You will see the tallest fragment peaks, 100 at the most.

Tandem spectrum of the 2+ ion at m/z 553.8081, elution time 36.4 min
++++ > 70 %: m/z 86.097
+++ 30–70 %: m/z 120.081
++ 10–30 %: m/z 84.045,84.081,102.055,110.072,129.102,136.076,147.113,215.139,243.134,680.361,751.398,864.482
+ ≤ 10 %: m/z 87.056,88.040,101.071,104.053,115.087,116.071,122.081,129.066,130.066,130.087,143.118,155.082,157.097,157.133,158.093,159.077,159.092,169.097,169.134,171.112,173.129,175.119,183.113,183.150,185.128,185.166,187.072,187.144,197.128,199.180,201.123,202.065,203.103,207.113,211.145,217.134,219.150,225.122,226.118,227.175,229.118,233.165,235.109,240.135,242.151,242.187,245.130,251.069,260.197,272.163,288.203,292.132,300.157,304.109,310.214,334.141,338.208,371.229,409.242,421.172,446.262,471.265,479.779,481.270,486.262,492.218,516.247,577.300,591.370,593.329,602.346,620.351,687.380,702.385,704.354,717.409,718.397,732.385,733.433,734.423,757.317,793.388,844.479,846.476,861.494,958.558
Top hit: ELLASFGELK
Match confidence: secure
Monoisotopic mass: 1105.6019 Da | Error: -0.3 ppm | Matched intensity: 63% | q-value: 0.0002 | Neutral mass: 1105.602 Da | Residues whose order the peaks leave open: E1-L2, G7-E8
Annotated peaks:
| m/z | ion |
|---|---|
| 84.045 | imm(E-18) |
| 84.081 | imm(K-17) |
| 86.097 | imm(L/I) |
| 102.055 | a1 |
| 120.081 | imm(F) |
| 129.102 | y1-18 |
| 130.087 | y1-17 |
| 147.113 | y1 |
| 157.133 | int. LA-28 |
| 159.077 | int. AS |
| 185.128 | int. LA |
| 187.072 | int. GE |
| 199.180 | int. LL-28 |
| 207.113 | int. SF-28 |
| 215.139 | a2 |
| 225.122 | b2-18 |
| 227.175 | int. LL |
| 235.109 | int. SF |
| 242.187 | y2-18 |
| 243.134 | b2 |
| 260.197 | y2 |
| 292.132 | int. SFG |
| 300.157 | int. GEL |
| 334.141 | int. FGE |
| 338.208 | b3-18 |
| 371.229 | y3-18 |
| 409.242 | b4-18 |
| 421.172 | int. SFGE |
| 446.262 | y4 |
| 593.329 | y5 |
| 680.361 | y6 |
| 751.398 | y7 |
| 846.476 | y8-18 |
| 864.482 | y8 |

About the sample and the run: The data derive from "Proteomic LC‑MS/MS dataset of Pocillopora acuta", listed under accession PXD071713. This sample is of Pocillopora acuta origin. Pools of 10 larvae extracted with TFA and neutralised with Tris, reduced (TCEP), alkylated (chloroacetamide), trypsin-digested and C18-desalted. NanoLC on CSH C18 with a 45 min gradient, Q Exactive HF, positive ESI, Top20 DDA. Recorded for this sample: material: whole larvae (pool of 10); time: stage 4 settler. The protease used was trypsin. Fragment spectra were generated by HCD and measured on Q Exactive HF.